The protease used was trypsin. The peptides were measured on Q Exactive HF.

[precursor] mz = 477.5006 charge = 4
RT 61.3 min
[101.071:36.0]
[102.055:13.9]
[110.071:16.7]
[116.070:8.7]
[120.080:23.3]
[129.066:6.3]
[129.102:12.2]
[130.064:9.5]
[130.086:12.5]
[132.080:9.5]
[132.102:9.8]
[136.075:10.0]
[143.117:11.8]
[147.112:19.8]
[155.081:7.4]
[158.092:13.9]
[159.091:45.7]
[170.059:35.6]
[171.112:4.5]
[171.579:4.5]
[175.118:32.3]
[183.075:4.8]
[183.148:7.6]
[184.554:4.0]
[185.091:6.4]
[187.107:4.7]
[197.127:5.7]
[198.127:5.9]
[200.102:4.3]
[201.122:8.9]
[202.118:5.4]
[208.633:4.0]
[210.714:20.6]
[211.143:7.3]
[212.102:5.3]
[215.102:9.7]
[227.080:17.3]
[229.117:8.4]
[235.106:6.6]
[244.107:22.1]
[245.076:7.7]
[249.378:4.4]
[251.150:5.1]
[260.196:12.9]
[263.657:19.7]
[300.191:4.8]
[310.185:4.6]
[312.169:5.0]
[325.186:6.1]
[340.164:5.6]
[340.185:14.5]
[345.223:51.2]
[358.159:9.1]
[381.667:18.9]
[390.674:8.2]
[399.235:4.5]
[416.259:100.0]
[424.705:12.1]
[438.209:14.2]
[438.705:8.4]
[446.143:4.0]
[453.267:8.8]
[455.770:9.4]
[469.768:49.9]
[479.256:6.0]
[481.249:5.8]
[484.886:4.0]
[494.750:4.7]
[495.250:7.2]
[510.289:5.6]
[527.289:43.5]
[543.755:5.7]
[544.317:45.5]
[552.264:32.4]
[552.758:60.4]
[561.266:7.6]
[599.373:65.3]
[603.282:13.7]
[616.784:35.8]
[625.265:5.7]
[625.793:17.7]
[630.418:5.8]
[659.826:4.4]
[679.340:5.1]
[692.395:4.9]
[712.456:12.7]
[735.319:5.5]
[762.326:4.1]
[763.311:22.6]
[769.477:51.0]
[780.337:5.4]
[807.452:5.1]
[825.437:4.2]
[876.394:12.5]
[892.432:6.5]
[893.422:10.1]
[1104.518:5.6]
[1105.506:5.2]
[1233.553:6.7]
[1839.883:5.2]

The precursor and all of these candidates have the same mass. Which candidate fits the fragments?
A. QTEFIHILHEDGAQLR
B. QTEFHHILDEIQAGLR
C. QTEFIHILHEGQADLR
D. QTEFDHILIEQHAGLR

B: QTEFHHILDEIQAGLR.

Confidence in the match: near certain, 99%
Identified fragments: y1 175.118, y3 345.223, y4 416.259, y4^2 208.633, y5 544.317, b6 780.337, b6^2 390.674, b7 893.422, b9^2 561.266, b10^2 625.793, y1-17 158.092, y4-17 399.235, y5-17 527.289, b2-18 212.102, b5-18 625.265, b6-18 762.326, b6-17 763.311, b6-18^2 381.667, b7-17 876.394, b7-18^2 438.209, b7-17^2 438.705, b8-18^2 494.750, b9-18^2 552.264, b9-17^2 552.758, b10-17 1233.553, b10-18^2 616.784, a1 101.071, a2 202.118, int(AG) 129.066, int(GL-28) 143.117, int(GL) 171.112, int(QA) 200.102, int(LD-28) 201.122, int(LD) 229.117, int(DE) 245.076, int(HI) 251.150, int(LDE) 358.159, int(HILD) 479.256, imm(E) 102.055, imm(H) 110.071, imm(F) 120.080